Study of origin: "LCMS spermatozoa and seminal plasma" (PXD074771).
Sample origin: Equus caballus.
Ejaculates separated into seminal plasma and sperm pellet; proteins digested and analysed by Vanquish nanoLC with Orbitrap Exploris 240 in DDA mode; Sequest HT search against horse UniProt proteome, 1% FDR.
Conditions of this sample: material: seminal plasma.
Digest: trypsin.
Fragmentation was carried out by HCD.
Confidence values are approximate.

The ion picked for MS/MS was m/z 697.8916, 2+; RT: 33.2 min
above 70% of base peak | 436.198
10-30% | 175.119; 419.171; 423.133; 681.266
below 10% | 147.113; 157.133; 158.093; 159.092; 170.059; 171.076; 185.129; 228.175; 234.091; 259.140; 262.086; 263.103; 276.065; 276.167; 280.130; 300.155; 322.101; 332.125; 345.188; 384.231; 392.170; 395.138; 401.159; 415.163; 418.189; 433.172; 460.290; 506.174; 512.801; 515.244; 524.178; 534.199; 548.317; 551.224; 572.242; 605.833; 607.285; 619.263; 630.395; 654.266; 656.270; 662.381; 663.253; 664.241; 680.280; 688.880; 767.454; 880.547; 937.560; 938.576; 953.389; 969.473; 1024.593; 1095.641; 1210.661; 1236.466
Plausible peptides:
#1 ALDASGLHGLTALR - firm, 99%
Mods: none; Elemental formula: C60H103N19O19; Calculated monoisotopic mass: 1393.7678 Da; Explained intensity: 23%; Cleavages seen: 10 of 13; Organism: Equus caballus
Marked peaks:
mz,ion
175.119,y1
460.290,y4
630.395,y6
767.454,y7
384.231,y7^2
880.547,y8
937.560,y9
1024.593,y10
512.801,y10^2
1095.641,y11
548.317,y11^2
1210.661,y12
605.833,y12^2
662.381,y13^2
185.129,b2
300.155,b3
515.244,b6
158.093,y1-17
157.133,a2
688.880,prec-18^2